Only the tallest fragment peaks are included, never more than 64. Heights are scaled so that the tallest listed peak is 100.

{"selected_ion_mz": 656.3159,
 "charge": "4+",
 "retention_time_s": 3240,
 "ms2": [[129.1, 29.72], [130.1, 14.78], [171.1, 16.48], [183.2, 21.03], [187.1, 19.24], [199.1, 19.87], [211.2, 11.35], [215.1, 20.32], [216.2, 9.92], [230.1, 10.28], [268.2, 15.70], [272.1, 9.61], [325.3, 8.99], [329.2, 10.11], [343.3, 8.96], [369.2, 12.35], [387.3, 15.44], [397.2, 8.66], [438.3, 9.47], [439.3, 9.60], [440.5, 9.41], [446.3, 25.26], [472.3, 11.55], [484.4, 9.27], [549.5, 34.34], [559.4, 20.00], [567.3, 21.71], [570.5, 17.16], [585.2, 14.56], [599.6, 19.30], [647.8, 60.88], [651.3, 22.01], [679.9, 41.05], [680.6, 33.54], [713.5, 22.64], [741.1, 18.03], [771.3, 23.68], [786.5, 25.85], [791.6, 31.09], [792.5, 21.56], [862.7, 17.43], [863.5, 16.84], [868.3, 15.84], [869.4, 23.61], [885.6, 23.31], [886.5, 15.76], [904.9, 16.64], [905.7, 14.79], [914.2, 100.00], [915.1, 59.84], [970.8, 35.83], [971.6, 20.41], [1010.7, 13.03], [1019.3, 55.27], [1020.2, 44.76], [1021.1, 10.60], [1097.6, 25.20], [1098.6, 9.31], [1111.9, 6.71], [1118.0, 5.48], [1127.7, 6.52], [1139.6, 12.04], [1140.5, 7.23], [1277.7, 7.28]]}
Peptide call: LTATPTPLGGMTGFHMQ(+0.98)TEDRTMK - more likely than not; LTATPTPLGGMTGFHMQTEDR(+0.98)TMK - less likely; LTATPTPLGGMTGFHMQTEDRTMK selected as M+1 - less likely
Neutral mass: 2621.234 Da
Fragment annotation (best match):
mz,ion
129.1,y1-18
187.1,a2
215.1,b2
268.2,b3-18 or y4^2+
369.2,b4-18
387.3,b4
484.4,b5
567.3,b6-18
647.8,y17^3+
679.9,y18^3+
791.6,y13^2+
970.8,y17^2+
1019.3,y18^2+
1277.7,y10

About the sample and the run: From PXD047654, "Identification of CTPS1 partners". Taxonomy: Homo sapiens. Sample conditions: strain: HEK293T; material: cells; extract: GFP-Trap immunoprecipitate, on-bead tryptic digest. Cleaved with trypsin. Precursors were fragmented using HCD; instrument: Orbitrap Fusion. Fragments were measured at unit resolution, so match them within 0.5 m/z.